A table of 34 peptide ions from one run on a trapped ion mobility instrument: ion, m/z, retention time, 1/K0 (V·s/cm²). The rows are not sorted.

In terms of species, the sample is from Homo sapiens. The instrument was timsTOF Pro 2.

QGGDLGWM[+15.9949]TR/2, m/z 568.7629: 43.2 min, 1/K0 0.902
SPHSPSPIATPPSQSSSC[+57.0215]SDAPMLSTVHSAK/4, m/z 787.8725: 54.5 min, 1/K0 0.998
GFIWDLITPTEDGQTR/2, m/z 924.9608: 94.0 min, 1/K0 1.099
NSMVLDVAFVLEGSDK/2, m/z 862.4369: 75.4 min, 1/K0 1.084
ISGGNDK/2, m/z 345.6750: 8.0 min, 1/K0 0.713
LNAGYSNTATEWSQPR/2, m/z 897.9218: 53.7 min, 1/K0 1.133
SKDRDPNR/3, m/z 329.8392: 25.6 min, 1/K0 0.687
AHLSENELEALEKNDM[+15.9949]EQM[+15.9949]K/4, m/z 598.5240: 50.0 min, 1/K0 0.890
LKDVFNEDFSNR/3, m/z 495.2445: 54.9 min, 1/K0 0.796
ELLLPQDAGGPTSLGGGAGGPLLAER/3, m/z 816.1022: 85.6 min, 1/K0 1.063
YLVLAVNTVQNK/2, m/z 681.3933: 62.2 min, 1/K0 1.061
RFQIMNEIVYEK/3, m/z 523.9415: 64.1 min, 1/K0 0.845
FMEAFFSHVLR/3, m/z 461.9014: 82.4 min, 1/K0 0.817
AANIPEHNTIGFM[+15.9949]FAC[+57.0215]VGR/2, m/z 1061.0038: 67.5 min, 1/K0 1.248
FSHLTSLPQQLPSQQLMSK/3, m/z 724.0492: 68.6 min, 1/K0 0.946
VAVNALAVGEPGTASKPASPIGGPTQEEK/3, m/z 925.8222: 60.9 min, 1/K0 1.076
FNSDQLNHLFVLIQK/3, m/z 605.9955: 86.2 min, 1/K0 0.877
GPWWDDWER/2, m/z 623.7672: 79.0 min, 1/K0 0.927
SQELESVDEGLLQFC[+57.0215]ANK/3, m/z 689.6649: 80.2 min, 1/K0 0.961
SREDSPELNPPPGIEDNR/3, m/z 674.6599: 50.2 min, 1/K0 0.882
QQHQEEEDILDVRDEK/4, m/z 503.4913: 42.6 min, 1/K0 0.856
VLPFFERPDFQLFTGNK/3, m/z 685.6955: 92.6 min, 1/K0 0.923
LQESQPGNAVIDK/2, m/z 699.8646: 38.4 min, 1/K0 1.002
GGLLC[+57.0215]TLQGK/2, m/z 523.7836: 57.2 min, 1/K0 0.885
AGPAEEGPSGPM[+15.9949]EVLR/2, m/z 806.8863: 49.3 min, 1/K0 1.063
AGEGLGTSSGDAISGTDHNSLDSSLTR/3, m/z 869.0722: 57.5 min, 1/K0 1.018
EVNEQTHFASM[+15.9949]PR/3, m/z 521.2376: 29.8 min, 1/K0 0.860
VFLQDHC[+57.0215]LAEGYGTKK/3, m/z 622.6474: 47.2 min, 1/K0 0.925
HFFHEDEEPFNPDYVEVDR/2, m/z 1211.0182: 67.5 min, 1/K0 1.295
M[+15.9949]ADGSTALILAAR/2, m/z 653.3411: 59.1 min, 1/K0 1.025
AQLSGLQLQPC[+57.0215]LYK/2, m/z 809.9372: 71.6 min, 1/K0 1.073
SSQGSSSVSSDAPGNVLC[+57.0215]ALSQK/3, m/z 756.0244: 70.0 min, 1/K0 1.034
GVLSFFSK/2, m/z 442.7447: 72.2 min, 1/K0 0.805
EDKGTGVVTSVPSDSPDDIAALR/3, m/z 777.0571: 65.7 min, 1/K0 0.973